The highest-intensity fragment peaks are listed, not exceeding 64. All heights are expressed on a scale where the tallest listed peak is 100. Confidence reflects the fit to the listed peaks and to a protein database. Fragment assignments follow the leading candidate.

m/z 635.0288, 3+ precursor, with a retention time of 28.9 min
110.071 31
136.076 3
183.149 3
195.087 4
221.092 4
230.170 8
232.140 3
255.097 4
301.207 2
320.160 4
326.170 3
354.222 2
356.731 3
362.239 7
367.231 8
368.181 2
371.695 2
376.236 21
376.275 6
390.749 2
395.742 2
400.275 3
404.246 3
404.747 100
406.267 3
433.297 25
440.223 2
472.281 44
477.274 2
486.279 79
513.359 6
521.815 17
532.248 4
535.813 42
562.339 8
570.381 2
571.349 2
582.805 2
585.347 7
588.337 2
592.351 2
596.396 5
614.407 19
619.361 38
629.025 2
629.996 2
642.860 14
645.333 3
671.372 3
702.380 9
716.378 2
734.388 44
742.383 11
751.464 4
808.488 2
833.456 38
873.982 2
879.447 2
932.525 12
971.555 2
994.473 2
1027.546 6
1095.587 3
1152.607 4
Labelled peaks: y1 (376.275) | y2 (433.297) | y3 (562.339) | y4 (619.361) | y5 (734.388) | y6 (833.456) | y7 (932.525) | y8 (1095.587) | y9 (1152.607) | y10^2+ (645.333) | b1 (301.207) | b2 (400.275) | b3 (513.359) | b4 (614.407) | b5 (751.464) | b5^2+ (376.236) | b6 (808.488) | b6^2+ (404.747) | b7 (971.555) | b7^2+ (486.279) | b8^2+ (535.813) | b9^2+ (585.347) | b10^2+ (642.860) | b11^2+ (671.372) | y5-H2O (716.378) | b4-H2O (596.396) | b5-H2O^2+ (367.231) | b6-H2O^2+ (395.742) | b7-H2O^2+ (477.274) | precursor-H2O^3+ (629.025) | HG internal (195.087) | GY internal (221.092) | GYV internal (320.160) | immonium H (110.071) | immonium Y (136.076) | intact tag (230.170)
Putative IDs:
  [+229.1629]-AVLTHGYVVDGEGK[+229.1629]	99%
Molecular formula: C80[13C]8H141N19[15N]2O25 | Mass error: +1.5 ppm | Protein match: Isoleucine--tRNA ligase (ileS, A0A6P1ZMJ1) | Position in protein: 601-614 | Taxon: Oceanidesulfovibrio marinus | Observed mass: 1902.065 Da | Stretches of unproven order: none
Another precursor seems to contribute: [+229.1629]-GVAMNPIDHPLGGGEGR (3+), giving y2 (232.140) | y6 (532.248) | b4 (588.337) | b5 (702.380) | y8 (742.383) | y9 (879.447) | y10 (994.473) | b8 (1027.546)

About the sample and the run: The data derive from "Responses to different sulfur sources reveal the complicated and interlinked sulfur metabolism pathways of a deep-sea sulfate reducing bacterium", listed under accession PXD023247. The biological material was derived from Oceanidesulfovibrio marinus. Enzymatic digestion was performed using trypsin. Note that the data were acquired on Q Exactive Plus with HCD fragmentation.